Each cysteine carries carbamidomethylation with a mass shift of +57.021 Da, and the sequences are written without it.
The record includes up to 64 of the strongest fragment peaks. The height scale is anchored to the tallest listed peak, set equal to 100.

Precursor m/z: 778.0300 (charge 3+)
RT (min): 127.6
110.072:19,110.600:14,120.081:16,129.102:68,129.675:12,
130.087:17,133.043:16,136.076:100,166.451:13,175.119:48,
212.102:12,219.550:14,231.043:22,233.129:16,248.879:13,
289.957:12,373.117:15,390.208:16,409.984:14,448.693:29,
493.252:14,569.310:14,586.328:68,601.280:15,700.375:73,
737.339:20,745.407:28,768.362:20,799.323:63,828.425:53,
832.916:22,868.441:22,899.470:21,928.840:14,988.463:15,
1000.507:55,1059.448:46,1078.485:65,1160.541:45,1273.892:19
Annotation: 175.119 y1+, 390.208 y3+, 586.328 y5+, 700.375 y6+, 828.425 y7+, 899.470 y8+, 1000.507 y9+, 1160.541 y10+, 799.323 b7+, 1059.448 b9+, 569.310 y5-NH3+, 212.102 internal-NP, 373.117 internal-PCD, 133.043 immonium C(cam), 136.076 immonium Y
Likeliest peptide: TPCDPDLPYICTAQNPVSQR, 99%
Modifications: only the fixed ones; Elemental formula: C98H154N28O34S2; Error: +2.5 ppm; Organism: Homo sapiens; Neutral mass: 2331.068 Da; Residues the ladder does not order: T1-L7, P8-Y9, P16-V17, S18-Q19

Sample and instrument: The sample was taken from Homo sapiens. Sample conditions: material: peripheral blood mononuclear cells; treatment: inflammatory stimulation plus dexamethasone; extract: cytoplasmic proteins. Proteolysis was carried out with trypsin. Spectra were acquired by HCD fragmentation.